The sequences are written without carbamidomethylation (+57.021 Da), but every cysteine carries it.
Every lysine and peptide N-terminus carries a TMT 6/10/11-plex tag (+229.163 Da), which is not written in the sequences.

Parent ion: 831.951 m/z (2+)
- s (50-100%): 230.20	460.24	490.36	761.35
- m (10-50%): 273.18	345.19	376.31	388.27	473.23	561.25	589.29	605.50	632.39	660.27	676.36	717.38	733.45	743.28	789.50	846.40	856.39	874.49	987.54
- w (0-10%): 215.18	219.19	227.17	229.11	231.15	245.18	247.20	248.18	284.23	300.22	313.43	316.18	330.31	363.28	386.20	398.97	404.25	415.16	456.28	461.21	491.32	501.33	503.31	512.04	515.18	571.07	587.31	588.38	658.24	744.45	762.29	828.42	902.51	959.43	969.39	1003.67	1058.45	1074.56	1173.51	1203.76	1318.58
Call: DGEDDSNLVIK
Reliability: 40%
Also possible: none
Peaks accounted for: 376.31 [y1], 588.38 [y3], 902.51 [y6], 1318.58 [y10], 660.27 [y10++], 345.19 [b1], 761.35 [b5], 743.28 [b5-H2O], 1058.45 [b8-NH3], 503.31 [a3], 744.45 [b5-H2O M+1], 762.29 [b5 M+1]

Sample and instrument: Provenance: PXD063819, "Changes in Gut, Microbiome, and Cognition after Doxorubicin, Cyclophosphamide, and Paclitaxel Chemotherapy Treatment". The sample comes from Mus musculus. Enzyme used for proteolysis: trypsin. Spectra were acquired on Orbitrap Eclipse. Fragment masses are of low resolution, good to about 0.5 m/z.